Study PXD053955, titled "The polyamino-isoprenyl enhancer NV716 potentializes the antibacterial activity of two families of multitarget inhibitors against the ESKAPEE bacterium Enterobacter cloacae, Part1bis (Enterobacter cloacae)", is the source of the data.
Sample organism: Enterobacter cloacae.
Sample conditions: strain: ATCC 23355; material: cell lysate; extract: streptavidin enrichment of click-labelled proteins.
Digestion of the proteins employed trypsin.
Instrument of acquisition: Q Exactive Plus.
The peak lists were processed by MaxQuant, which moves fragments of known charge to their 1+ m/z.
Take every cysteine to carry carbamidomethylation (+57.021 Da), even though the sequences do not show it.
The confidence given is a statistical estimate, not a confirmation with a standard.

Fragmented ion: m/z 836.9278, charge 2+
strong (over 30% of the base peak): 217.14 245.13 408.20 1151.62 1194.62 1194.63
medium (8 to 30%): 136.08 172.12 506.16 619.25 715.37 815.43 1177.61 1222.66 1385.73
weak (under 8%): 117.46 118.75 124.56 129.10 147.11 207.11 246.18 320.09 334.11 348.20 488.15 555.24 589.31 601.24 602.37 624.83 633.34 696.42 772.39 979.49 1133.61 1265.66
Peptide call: MIYAPTQEHGK(+43.01)QVK
Confidence in the match: 30%
Precursor neutral mass: 1671.841 Da
Explained peaks:
147.11: y1
246.18: y2
602.37: y5
1194.62: y10
1265.66: y11
633.34: y11²⁺
245.13: b2
408.20: b3
129.10: y1-H2O
979.49: y8-NH3
1177.61: y10-NH3
589.31: y10-NH3²⁺
624.83: y11-NH3²⁺
217.14: a2
348.20: int IYA
136.08: Y immonium